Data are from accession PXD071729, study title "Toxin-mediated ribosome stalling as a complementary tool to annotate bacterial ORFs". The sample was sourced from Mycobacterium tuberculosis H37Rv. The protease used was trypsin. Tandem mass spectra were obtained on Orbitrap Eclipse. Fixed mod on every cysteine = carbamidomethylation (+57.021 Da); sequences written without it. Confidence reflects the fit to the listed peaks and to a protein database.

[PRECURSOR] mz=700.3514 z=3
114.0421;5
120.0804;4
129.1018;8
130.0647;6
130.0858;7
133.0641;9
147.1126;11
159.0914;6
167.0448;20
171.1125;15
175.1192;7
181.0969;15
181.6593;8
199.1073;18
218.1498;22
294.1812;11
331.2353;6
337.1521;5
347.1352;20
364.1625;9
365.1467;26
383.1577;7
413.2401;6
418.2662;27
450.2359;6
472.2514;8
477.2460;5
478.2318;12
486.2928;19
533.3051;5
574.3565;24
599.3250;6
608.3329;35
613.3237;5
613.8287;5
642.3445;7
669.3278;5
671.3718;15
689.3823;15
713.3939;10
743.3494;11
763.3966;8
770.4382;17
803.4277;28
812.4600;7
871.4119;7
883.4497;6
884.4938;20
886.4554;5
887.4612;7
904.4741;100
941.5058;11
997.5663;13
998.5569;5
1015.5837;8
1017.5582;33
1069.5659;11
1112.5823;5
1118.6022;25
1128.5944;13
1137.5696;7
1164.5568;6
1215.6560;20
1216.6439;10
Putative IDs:
1. GLRDWDQCAGGIVGQPEIK - 0.90
Modifications: only the fixed ones
Formula: C90H143N27O29S
Theoretical neutral mass: 2098.0266 Da
Precursor error: +2.8 ppm
Share of listed intensity explained: 15%
Bond coverage: 8 of 18
Protein: Possible carboxylase (Rv1722, P71980)
Position in protein: 202-220
Fragment ions:
114.0421;5 [unknown]
120.0804;4 [unknown]
129.1018;8 [y1-H2O]
130.0647;6 [unknown]
130.0858;7 [y1-NH3]
133.0641;9 [unknown]
147.1126;11 [y1]
159.0914;6 [imm. W]
167.0448;20 [unknown]
171.1125;15 [b2]
175.1192;7 [unknown]
181.0969;15 [unknown]
181.6593;8 [unknown]
199.1073;18 [unknown]
218.1498;22 [unknown]
294.1812;11 [unknown]
331.2353;6 [unknown]
337.1521;5 [unknown]
347.1352;20 [unknown]
364.1625;9 [unknown]
365.1467;26 [unknown]
383.1577;7 [unknown]
413.2401;6 [unknown]
418.2662;27 [unknown]
450.2359;6 [unknown]
472.2514;8 [unknown]
477.2460;5 [unknown]
478.2318;12 [unknown]
486.2928;19 [y4]
533.3051;5 [unknown]
574.3565;24 [unknown]
599.3250;6 [unknown]
608.3329;35 [unknown]
613.3237;5 [unknown]
613.8287;5 [unknown]
642.3445;7 [unknown]
669.3278;5 [unknown]
671.3718;15 [y6]
689.3823;15 [unknown]
713.3939;10 [unknown]
743.3494;11 [b6]
763.3966;8 [unknown]
770.4382;17 [y7]
803.4277;28 [unknown]
812.4600;7 [unknown]
871.4119;7 [b7]
883.4497;6 [unknown]
884.4938;20 [unknown]
886.4554;5 [unknown]
887.4612;7 [unknown]
904.4741;100 [unknown]
941.5058;11 [unknown]
997.5663;13 [y10]
998.5569;5 [unknown]
1015.5837;8 [unknown]
1017.5582;33 [unknown]
1069.5659;11 [unknown]
1112.5823;5 [unknown]
1118.6022;25 [unknown]
1128.5944;13 [unknown]
1137.5696;7 [unknown]
1164.5568;6 [unknown]
1215.6560;20 [unknown]
1216.6439;10 [unknown]